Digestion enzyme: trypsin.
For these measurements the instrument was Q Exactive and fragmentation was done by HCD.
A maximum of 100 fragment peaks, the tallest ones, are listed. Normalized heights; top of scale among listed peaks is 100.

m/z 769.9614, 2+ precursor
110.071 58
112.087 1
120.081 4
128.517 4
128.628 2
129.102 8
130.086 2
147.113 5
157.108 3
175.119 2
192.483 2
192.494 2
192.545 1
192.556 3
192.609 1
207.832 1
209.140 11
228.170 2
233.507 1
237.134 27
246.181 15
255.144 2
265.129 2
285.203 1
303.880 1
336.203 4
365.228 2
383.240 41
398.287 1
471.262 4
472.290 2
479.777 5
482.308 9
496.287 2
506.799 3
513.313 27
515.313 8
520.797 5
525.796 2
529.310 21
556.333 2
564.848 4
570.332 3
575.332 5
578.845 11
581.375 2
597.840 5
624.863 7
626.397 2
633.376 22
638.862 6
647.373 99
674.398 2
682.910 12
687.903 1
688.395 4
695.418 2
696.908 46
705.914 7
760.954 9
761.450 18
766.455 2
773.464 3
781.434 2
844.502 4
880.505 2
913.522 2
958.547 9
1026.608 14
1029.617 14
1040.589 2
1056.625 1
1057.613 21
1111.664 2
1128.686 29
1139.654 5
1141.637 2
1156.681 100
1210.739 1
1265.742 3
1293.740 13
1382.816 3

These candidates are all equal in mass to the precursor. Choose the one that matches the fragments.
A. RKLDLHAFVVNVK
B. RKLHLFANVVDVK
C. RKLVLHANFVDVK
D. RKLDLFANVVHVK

D - RKLDLFANVVHVK.

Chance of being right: 0.99
What each peak is:
- immonium H, 110.07
- immonium R-NH3, 112.09
- immonium F, 120.08
- y1-H2O, 129.10
- y1-NH3, 130.09
- y1, 147.11
- internal-VH-CO, 209.14
- y2-H2O, 228.17
- internal-VH, 237.13
- y2, 246.18
- b2, 285.20
- internal-VVH, 336.20
- y3-H2O, 365.23
- y3, 383.24
- b3, 398.29
- b8-NH3 2+, 471.26
- b8 2+, 479.78
- y4, 482.31
- b4-NH3, 496.29
- b4, 513.31
- b9-NH3 2+, 520.80
- b9 2+, 529.31
- b10-NH3 2+, 570.33
- b10 2+, 578.85
- y5, 581.38
- b5, 626.40
- b11-NH3 2+, 638.86
- b11 2+, 647.37
- y12-H2O 2+, 682.91
- b12-H2O 2+, 687.90
- b12-NH3 2+, 688.40
- y6, 695.42
- b12 2+, 696.91
- p-H2O 2+, 760.95
- p-NH3 2+, 761.45
- y7, 766.46
- b6, 773.46
- b7, 844.50
- y8, 913.52
- b8, 958.55
- y9, 1026.61
- a9, 1029.62
- b9-NH3, 1040.59
- b9, 1057.61
- a10, 1128.69
- b10-NH3, 1139.65
- y10, 1141.64
- b10, 1156.68
- a11, 1265.74
- b11, 1293.74
- y12, 1382.82